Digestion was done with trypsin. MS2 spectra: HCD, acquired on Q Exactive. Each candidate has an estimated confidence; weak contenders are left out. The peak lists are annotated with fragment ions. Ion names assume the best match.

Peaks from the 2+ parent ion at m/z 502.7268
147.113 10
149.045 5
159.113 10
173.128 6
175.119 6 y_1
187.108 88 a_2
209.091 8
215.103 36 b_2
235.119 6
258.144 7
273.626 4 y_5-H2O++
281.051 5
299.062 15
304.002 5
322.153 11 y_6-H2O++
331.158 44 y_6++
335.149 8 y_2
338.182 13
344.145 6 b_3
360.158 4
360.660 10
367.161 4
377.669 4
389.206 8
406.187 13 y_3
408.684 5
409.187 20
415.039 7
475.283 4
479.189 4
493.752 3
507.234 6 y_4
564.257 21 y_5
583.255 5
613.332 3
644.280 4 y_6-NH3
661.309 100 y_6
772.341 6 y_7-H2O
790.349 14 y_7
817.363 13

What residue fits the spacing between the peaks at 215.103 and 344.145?
The peaks are 129.042 apart, matching glutamate (E) with residue mass 129.043.

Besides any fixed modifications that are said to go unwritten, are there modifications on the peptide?
Yes - carbamidomethylation on C8.

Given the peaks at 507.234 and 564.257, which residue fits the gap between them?
Difference 57.023, in line with glycine (G) (residue mass 57.021).

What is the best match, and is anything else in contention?
DVEPGTAC(+57.02)R (near certain, 99%)